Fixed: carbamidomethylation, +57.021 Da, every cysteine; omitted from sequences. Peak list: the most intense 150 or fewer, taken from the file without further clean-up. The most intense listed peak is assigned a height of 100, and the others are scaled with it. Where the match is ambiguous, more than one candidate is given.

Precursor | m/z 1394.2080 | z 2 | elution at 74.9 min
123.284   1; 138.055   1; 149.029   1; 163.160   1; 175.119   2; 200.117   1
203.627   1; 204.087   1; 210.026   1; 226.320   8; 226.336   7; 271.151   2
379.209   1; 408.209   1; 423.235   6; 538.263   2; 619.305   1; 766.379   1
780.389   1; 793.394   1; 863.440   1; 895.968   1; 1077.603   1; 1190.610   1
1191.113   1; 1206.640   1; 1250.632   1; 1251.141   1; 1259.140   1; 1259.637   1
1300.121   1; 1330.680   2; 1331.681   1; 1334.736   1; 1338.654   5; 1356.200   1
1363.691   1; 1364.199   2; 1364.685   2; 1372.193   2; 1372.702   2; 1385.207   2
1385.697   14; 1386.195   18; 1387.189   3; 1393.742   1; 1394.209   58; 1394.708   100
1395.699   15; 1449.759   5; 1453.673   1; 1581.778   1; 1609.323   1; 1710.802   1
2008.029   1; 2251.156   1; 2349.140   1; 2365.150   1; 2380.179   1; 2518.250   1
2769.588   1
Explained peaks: 175.119 (y1 +R), 423.235 (y3 +TF), 538.263 (y4 +D), 780.389 (y6 +IE), 1338.654 (y11), 1453.673 (y12 +D), 1581.778 (y13 +K), 1710.802 (y14 +E), 2380.179 (y20), 1190.610 (y20++), 1259.140 (y21++ +H), 271.151 (b2 +NR), 408.209 (b3 +H), 619.305 (b5 +PN), 766.379 (b6 +F), 1077.603 (b9 +LVV), 1206.640 (b10 +E), 1334.736 (b11 +K), 1449.759 (b12 +D), 2008.029 (b17), 2365.150 (b20 +IED), 1250.632 (y21-NH3++), 1385.207 (parent-H2O++), 1385.697 (parent-NH3++), 1394.209 (parent++), 1191.113 (y20++ 13C), 1251.141 (y21-NH3++ 13C), 1259.637 (y21++ 13C), 1386.195 (parent-NH3++ 13C), 1394.708 (parent++ 13C)
Candidate sequences: {"NRHPNFLVVEKDTTINEIEDTFR": "99%"}
Modified residues: none | Intensity explained: 81% | Bond coverage: 12 of 22 | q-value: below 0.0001 | Precursor neutral mass: 2786.401 Da

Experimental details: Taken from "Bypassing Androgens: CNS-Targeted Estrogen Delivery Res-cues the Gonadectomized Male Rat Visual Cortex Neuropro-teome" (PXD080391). The biological material was derived from Rattus norvegicus. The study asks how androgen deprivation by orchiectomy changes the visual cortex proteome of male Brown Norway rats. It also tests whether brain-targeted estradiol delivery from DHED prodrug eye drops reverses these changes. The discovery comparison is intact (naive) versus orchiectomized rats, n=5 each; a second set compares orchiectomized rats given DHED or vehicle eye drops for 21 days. The digesting enzyme was trypsin. The instrument in this experiment was Orbitrap Exploris 480.